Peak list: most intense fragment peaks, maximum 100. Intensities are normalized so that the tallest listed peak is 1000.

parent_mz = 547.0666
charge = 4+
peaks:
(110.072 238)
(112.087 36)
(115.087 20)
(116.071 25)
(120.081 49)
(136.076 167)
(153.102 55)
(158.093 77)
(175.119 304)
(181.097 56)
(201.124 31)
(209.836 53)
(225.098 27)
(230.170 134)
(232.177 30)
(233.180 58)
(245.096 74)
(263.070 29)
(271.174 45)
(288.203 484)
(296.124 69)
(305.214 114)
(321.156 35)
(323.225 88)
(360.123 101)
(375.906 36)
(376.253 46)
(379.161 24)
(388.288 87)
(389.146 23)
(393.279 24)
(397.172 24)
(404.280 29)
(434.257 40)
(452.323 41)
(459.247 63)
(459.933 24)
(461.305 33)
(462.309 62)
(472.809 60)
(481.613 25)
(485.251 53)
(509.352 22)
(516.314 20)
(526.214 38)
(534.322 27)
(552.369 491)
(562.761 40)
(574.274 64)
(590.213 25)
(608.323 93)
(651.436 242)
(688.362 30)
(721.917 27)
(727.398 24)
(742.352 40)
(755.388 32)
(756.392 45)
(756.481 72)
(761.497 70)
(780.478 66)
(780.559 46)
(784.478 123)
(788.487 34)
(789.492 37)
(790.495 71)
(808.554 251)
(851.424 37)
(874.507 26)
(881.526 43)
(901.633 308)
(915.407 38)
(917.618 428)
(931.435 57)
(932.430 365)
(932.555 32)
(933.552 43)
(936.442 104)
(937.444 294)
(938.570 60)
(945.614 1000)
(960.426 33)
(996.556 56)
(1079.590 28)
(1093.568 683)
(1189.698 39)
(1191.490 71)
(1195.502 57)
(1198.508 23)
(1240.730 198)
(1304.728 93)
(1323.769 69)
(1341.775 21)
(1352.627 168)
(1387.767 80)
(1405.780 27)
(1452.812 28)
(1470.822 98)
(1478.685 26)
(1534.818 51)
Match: (+304.21)-AK(+304.21)HPM(+15.99)DTEVTK(+304.21)
Estimated confidence: 99%
Modifications: a TMTpro tag on the N-terminus, a TMTpro tag on K2, oxidation on M5 and a TMTpro tag on K11; Explained intensity: 39%; Cleavages seen: 8 of 10; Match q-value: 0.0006; Protein: AP-2 complex subunit alpha-2 (AP2A2, O94973); Residues: 857-867; Protein's organism: Homo sapiens; Measured neutral mass: 2184.237 Da
Peaks accounted for: 110.072 = H immonium | 305.214 = whole tag | 360.123 = internal-PM(+15.99)D | 376.253 = b1 | 552.369 = y2 | 590.213 = internal-PM(+15.99)DTE | 651.436 = y3 | 780.478 = y4 | 780.559 = a2 | 808.554 = b2 | 881.526 = y5 | 917.618 = a3 | 945.614 = b3 | 996.556 = y6 | 1079.590 = y7-64 | 1189.698 = b5 | 1240.730 = b6-64 | 1304.728 = b6 | 1341.775 = b7-64 | 1387.767 = b7-18 | 1405.780 = b7 | 1470.822 = b8-64 | 1534.818 = b8

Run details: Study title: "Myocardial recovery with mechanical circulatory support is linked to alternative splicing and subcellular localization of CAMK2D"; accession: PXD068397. The sample under study is from Homo sapiens. Cleaved with trypsin. Analysis was carried out on Q Exactive HF-X. The software merged each recognised isotope cluster into one peak at charge 1.